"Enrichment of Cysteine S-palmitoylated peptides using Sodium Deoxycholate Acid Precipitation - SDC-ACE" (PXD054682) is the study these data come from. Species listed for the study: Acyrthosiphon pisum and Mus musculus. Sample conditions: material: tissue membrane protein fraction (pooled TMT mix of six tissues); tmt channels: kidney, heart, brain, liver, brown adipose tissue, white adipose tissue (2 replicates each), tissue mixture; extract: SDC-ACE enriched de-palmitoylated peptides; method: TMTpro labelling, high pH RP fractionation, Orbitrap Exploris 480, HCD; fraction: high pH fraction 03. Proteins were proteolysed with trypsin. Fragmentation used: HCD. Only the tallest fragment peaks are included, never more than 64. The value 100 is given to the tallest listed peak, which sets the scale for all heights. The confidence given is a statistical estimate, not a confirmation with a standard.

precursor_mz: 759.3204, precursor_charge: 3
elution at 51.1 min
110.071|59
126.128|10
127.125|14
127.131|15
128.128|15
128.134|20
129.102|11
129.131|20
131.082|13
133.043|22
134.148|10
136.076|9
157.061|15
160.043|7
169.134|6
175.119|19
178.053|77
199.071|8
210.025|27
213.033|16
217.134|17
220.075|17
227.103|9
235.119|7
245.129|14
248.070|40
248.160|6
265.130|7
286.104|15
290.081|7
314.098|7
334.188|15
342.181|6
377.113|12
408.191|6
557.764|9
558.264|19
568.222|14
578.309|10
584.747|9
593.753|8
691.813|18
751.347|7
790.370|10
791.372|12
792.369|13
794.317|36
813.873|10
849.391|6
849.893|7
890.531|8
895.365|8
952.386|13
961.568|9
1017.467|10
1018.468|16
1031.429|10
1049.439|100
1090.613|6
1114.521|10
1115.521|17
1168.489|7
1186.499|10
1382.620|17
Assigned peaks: 248.16 (y2 +TK), 408.19 (y3 +C[Carbamidomethyl]), 568.22 (y4 +C[Carbamidomethyl]), 794.32 (y6 +PE), 895.37 (y7 +T), 952.39 (y8 +G), 1049.44 (y9 +P), 1186.50 (y10 +H), 593.75 (y10 2+), 1382.62 (y12 +PV), 691.81 (y12 2+), 813.87 (y14 2+ +PF), 849.39 (y15 2+ +A), 248.07 (b2 +SC[Carbamidomethyl]), 377.11 (b3 +E), 129.10 (y1-H2O), 1031.43 (y9-H2O), 1168.49 (y10-H2O), 584.75 (y10-H2O 2+), 220.08 (a2), 217.13 (PF-CO internal), 227.10 (PE internal), 235.12 (HP internal), 245.13 (PF internal), 290.08 (C[Carbamidomethyl]E internal), 334.19 (PVH internal), 342.18 (PFP internal), 578.31 (PFPVH internal), 110.07 (H immonium), 133.04 (C(cam) immonium), 849.89 (y15 2+ 13C)
Assignment: SC[Carbamidomethyl]ESDAPFPVHPGTPEC[Carbamidomethyl]C[Carbamidomethyl]TK (99%)
Elemental formula: C94H142N26O34S3
Matched intensity: 53%
Source protein: Vitamin D-binding protein (Gc, P21614)
Location: 95-114
Observed mass: 2274.939 Da
Order not fixed by the main ion series: S1-C2, S4-D5, P7-F8, P9-V10, P15-E16, T19-K20